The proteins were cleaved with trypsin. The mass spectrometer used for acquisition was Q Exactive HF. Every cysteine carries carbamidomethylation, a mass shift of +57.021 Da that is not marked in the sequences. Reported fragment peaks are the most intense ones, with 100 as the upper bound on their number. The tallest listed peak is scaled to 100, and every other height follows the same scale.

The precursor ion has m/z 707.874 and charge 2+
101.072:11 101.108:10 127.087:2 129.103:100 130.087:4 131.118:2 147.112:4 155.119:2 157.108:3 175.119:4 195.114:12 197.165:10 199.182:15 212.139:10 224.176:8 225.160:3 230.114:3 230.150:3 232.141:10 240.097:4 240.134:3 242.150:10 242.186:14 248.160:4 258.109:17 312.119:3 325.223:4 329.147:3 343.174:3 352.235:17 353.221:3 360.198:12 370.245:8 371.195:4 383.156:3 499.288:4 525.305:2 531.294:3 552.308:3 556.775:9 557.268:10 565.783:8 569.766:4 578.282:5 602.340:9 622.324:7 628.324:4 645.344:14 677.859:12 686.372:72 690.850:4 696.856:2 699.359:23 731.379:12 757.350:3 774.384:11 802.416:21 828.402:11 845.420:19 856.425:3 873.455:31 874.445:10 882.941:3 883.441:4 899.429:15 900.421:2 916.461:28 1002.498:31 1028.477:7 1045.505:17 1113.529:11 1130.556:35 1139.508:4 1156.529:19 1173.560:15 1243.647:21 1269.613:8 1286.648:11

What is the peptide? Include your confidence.
KLQEAAENK[Carbamyl]QGR, probability 0.90

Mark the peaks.
916.461	y_8
699.359	p-NH3++
1156.529	y_10-NH3
845.420	y_7
352.235	b_3-H2O
1045.505	y_9
899.429	y_8-NH3
1173.560	y_10
242.186	b_2
645.344	y_5
360.198	y_3
1286.648	y_11
774.384	y_6
828.402	y_7-NH3
101.072	Q immonium
232.141	y_2
101.108	a_1
224.176	b_2-H2O
1269.613	y_11-NH3
370.245	b_3
1028.477	y_9-NH3
578.282	y_10-H2O++
175.119	y_1
371.195	internal LQE
499.288	b_4
225.160	b_2-NH3
157.108	y_1-H2O
329.147	internal QEA
343.174	y_3-NH3
531.294	y_4
353.221	b_3-NH3

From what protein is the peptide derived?
ADF-H domain-containing protein (DPMN_051335, A0A9D4CIT1), residues 58 to 69.

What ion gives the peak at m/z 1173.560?
m/z 1173.560: y_10, the last 10 residues (QEAAENKQGR), charge 1+.